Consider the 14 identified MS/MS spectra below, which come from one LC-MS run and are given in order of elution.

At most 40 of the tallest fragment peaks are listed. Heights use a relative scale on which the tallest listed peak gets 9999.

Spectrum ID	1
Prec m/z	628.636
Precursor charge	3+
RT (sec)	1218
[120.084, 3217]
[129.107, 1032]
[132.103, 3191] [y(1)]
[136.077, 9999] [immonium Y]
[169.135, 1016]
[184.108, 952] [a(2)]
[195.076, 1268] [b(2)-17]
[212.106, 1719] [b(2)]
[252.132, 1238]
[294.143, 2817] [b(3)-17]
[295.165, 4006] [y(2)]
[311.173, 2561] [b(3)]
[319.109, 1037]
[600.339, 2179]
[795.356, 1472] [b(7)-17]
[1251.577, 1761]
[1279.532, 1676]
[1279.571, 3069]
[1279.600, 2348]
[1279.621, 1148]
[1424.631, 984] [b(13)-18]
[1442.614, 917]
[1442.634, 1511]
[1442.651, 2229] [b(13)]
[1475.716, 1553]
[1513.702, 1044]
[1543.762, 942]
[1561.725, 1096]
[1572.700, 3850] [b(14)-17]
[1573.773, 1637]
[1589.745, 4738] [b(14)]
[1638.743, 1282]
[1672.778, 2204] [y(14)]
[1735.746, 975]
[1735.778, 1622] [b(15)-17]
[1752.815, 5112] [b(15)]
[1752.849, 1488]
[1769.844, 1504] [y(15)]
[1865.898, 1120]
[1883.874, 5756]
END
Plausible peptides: {"NPVSEERGKVQDCFYL": 0.90}

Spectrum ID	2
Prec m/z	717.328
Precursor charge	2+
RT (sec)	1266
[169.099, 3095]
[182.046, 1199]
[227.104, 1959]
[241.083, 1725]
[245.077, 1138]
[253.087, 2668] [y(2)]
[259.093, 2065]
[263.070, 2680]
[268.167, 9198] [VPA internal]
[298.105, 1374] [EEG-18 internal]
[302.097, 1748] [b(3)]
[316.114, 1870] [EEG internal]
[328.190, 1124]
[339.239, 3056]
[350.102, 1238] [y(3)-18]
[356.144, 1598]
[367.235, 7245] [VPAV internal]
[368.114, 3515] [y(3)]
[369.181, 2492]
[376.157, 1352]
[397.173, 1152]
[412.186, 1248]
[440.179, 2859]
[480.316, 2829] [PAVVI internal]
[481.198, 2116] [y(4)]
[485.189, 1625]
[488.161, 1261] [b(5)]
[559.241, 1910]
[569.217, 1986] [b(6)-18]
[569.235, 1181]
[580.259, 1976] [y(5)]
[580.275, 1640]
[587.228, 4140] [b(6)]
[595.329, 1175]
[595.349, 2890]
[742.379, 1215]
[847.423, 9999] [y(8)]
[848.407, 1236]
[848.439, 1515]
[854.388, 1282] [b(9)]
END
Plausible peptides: {"GDEEGVPAVVIDM(ox)S": 0.99}

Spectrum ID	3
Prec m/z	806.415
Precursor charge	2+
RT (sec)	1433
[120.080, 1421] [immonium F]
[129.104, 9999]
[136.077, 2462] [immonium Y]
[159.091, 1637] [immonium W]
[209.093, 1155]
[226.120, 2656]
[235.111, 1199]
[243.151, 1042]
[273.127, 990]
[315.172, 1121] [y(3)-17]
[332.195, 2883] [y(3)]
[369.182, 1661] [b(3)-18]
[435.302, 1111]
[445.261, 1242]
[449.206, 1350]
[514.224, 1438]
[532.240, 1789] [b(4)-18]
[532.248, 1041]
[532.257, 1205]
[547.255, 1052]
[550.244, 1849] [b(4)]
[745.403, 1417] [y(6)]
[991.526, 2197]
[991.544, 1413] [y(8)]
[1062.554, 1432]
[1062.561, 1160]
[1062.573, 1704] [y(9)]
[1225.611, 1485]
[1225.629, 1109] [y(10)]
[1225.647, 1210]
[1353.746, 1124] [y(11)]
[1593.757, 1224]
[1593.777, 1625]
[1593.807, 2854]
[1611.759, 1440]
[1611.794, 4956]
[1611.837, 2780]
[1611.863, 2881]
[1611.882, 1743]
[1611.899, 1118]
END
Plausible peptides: {"EEKYAFVNWINKA": 0.99}

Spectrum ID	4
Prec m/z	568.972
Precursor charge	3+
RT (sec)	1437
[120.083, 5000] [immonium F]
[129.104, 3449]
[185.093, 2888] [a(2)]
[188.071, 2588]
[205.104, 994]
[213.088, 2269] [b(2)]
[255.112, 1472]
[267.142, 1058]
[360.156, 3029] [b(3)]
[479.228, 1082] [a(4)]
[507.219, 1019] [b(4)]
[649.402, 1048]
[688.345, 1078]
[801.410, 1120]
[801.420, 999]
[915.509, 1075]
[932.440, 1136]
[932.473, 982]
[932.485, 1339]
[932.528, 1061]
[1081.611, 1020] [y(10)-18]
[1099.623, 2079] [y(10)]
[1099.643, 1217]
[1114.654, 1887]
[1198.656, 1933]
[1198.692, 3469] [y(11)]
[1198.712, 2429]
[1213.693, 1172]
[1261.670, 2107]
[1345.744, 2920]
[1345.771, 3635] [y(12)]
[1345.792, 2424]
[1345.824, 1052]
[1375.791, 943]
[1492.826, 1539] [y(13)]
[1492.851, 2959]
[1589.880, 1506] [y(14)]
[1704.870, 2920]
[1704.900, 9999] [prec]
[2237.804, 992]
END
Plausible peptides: {"DPFFVVRGEVQKAVN": 0.90}

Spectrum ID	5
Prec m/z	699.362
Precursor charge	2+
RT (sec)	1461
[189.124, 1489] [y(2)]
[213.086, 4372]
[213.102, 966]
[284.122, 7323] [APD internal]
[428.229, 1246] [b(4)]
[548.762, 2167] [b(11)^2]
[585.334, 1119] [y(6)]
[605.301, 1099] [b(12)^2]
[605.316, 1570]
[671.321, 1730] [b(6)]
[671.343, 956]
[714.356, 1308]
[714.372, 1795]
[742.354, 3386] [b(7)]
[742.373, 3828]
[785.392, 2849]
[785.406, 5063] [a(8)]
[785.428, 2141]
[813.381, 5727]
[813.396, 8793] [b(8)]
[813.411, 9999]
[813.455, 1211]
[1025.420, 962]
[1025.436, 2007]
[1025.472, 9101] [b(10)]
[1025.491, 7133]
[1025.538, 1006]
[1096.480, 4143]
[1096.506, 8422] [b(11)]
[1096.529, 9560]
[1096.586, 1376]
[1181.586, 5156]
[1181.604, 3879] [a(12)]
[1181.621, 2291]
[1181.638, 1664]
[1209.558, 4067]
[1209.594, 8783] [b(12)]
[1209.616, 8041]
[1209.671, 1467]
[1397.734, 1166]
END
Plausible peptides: {"RAAEGWAAPDALLG": 0.99}

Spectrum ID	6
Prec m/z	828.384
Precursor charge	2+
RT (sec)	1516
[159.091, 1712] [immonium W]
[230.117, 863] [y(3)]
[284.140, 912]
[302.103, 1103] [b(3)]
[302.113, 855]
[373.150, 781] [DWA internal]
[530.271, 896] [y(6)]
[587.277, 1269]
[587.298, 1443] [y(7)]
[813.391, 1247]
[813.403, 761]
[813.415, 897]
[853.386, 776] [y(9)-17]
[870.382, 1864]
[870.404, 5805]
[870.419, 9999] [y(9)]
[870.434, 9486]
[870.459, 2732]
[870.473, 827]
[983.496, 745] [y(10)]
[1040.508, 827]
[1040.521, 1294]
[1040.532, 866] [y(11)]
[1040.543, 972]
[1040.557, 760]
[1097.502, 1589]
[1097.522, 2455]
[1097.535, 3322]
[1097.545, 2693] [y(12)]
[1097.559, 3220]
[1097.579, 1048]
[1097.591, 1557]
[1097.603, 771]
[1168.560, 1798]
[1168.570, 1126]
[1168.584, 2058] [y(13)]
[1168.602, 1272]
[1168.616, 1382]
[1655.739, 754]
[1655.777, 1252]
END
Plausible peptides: {"GEDWAGGLPWGGRSPGG": 0.99}

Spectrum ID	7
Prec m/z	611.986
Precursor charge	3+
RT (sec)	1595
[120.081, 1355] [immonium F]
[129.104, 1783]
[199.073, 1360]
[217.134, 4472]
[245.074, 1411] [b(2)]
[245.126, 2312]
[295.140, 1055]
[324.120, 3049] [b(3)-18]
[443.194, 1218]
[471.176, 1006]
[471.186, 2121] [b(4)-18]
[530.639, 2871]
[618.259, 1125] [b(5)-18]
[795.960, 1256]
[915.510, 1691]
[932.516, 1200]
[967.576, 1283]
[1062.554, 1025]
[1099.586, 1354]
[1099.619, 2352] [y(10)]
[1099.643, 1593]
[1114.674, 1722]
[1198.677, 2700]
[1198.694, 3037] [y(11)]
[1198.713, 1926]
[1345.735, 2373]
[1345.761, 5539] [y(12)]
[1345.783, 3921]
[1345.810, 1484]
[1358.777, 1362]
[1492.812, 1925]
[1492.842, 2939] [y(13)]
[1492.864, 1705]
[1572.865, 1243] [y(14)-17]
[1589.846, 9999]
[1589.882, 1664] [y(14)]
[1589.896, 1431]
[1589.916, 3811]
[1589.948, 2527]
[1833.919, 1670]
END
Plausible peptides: {"EDPFFVVRGEVQKAVN": 0.90}

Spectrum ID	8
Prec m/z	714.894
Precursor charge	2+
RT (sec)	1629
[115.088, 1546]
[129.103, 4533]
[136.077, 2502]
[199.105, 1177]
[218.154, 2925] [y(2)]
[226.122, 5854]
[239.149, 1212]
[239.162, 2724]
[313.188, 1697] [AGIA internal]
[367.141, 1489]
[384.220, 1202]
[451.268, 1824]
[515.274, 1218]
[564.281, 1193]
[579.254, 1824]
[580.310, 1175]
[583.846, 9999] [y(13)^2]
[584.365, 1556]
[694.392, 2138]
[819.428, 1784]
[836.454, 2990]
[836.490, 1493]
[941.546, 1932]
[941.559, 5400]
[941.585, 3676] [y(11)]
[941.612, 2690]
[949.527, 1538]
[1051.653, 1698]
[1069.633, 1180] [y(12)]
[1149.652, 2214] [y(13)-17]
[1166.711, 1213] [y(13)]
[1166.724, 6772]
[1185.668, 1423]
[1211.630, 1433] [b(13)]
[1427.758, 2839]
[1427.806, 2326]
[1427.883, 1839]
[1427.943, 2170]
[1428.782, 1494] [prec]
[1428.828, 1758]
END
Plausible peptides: {"FDPQGGLAGIAAIKA": 0.90}

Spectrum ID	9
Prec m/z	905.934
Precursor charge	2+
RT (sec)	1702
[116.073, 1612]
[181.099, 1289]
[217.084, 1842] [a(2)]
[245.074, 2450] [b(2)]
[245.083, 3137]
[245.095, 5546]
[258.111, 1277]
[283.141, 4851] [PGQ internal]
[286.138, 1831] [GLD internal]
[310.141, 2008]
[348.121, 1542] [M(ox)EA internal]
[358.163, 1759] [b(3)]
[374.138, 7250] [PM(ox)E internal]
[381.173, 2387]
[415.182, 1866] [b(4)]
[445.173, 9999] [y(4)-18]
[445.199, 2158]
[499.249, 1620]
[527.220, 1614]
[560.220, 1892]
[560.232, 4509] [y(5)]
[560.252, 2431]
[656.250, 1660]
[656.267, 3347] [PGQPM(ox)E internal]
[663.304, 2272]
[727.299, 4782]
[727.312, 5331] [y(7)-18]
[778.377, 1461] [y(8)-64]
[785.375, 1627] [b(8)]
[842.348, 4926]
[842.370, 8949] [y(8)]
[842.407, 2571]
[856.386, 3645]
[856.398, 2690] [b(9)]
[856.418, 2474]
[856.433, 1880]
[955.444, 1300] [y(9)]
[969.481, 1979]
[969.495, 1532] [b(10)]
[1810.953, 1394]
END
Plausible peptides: {"DEIGLDAAALPGQPM(ox)EAP": 0.90}

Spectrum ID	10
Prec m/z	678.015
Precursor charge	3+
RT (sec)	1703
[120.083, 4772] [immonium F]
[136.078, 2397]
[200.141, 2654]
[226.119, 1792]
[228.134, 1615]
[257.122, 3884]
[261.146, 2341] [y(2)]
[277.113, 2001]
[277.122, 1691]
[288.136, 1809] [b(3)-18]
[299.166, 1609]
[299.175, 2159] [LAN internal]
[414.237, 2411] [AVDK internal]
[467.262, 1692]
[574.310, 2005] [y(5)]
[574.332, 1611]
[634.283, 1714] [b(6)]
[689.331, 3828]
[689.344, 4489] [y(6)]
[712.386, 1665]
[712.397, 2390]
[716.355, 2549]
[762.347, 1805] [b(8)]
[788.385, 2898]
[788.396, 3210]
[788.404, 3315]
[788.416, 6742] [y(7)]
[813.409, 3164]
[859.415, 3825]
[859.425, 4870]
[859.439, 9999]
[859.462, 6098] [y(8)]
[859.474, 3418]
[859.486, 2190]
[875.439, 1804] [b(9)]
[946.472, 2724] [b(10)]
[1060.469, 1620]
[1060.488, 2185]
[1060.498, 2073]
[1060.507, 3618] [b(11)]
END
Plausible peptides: {"ASFEAQGALANIAVDKANLE": 0.99}

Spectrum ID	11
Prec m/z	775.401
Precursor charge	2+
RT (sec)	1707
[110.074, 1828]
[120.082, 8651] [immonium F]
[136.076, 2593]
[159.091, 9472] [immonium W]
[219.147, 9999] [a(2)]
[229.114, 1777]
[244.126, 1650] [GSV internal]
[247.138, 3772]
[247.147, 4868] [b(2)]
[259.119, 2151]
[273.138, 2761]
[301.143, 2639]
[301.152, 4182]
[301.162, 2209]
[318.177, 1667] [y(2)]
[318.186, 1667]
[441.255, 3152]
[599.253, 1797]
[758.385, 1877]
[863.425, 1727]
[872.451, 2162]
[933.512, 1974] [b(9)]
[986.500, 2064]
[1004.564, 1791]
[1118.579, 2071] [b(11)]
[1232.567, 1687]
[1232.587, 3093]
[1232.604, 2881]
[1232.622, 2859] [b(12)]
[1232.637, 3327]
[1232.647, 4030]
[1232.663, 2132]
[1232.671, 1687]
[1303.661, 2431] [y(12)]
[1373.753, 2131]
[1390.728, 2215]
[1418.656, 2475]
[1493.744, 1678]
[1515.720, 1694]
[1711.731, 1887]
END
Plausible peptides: {"FVLDKSGSVANNWI": 0.90}

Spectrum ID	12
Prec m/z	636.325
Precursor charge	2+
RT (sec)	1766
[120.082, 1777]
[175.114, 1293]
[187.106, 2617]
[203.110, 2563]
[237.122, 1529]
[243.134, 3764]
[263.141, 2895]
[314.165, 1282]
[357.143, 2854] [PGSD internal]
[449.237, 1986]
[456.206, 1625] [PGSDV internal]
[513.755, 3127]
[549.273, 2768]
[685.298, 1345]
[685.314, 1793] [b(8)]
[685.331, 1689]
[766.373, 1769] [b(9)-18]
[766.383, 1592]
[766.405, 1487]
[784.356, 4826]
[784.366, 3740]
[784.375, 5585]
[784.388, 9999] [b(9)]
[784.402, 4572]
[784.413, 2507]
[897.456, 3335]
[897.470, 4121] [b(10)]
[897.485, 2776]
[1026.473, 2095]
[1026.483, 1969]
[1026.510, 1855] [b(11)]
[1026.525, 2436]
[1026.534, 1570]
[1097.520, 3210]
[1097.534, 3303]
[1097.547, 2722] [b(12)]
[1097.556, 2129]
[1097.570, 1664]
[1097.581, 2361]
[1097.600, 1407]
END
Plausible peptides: {"TPGSDVAGVIEAVG": 0.90}

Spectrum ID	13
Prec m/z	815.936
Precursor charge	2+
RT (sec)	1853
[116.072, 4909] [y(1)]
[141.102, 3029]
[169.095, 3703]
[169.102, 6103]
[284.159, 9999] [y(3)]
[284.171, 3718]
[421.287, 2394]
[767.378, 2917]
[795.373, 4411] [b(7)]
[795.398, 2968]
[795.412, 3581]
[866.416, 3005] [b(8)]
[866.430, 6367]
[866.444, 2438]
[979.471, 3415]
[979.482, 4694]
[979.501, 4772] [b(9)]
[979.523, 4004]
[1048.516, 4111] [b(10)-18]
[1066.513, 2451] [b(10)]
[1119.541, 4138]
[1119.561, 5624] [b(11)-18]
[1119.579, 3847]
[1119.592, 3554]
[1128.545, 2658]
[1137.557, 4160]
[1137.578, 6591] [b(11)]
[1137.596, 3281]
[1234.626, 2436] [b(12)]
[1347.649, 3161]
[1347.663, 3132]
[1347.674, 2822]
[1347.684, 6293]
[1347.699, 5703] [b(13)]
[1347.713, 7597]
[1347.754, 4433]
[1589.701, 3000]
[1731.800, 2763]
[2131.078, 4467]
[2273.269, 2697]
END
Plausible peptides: {"NPLFDHAALSAPLPAP": 0.99}

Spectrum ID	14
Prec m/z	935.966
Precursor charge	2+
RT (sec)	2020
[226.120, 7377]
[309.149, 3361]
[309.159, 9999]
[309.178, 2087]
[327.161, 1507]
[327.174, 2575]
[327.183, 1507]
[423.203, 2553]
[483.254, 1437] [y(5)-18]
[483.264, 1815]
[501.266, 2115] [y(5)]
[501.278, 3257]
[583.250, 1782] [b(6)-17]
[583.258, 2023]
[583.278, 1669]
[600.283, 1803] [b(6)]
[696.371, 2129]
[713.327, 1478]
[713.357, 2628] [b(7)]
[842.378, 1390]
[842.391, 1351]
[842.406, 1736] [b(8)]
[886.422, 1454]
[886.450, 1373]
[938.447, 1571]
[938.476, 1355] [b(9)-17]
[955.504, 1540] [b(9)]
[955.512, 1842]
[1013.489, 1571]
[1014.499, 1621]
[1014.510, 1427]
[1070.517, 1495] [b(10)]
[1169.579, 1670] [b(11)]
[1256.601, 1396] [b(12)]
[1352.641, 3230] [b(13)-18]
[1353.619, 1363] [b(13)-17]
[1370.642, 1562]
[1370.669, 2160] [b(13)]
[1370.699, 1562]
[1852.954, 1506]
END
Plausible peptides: {"GPPSNFLEIDVSNPQTVG": 0.90}

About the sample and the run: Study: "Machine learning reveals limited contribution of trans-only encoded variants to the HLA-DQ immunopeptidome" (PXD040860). The sample was obtained from Homo sapiens. Recorded for this sample: run type: fraction series; strain: IHW09090; material: HLA-homozygous B lymphoblastoid cells; medium: RPMI with 15% fetal bovine serum and sodium pyruvate; extract: HLA-DQ-bound peptides (SPVL3 antibody affinity eluate); fraction: RP-HPLC fraction 23. Was there a digestion step? No, the peptides were measured without protease treatment. The spectra were recorded on TripleTOF 5600.